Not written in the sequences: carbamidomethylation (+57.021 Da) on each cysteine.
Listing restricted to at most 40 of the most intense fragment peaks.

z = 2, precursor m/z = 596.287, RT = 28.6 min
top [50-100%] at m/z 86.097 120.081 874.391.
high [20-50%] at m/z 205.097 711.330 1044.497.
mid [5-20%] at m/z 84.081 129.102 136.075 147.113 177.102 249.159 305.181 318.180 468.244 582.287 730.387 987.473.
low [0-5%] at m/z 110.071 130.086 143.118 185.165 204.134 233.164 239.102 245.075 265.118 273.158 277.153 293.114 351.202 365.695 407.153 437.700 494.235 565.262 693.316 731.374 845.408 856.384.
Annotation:
86.097: immonium L/I
120.081: immonium F
874.391: y7
205.097: b2
711.330: y6
1044.497: y9
136.075: immonium Y
582.287: y5
129.102: y1-H2O
987.473: y8
305.181: y3
318.180: b3
249.159: IY-CO internal
468.244: y4
147.113: y1
177.102: a2
84.081: immonium K-NH3
293.114: YE internal
856.384: y7-H2O
407.153: YEN internal
565.262: y5-NH3
130.086: y1-NH3
277.153: IY internal
437.700: y7++
693.316: y6-H2O
265.118: YE-CO internal
Top hit: FGIYENYGTK
Reliability: confident, 99%
Modifications: none
Explained intensity: 92%
From protein: Alpha-galactosidase (NEZAVI_LOCUS4117, A0A9P0E3X6)
Residues: 135-144
Species: Nezara viridula
Precursor neutral mass: 1190.559 Da
Order not shown by the fragments: G8-T9

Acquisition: The sample comes from Nezara viridula. Recorded for this sample: material: salivary glands; sex and stage: mature female; extract: soluble protein extract, trypsin digest. Proteolytic enzyme: trypsin. Measurements were performed with Q Exactive Plus as the instrument.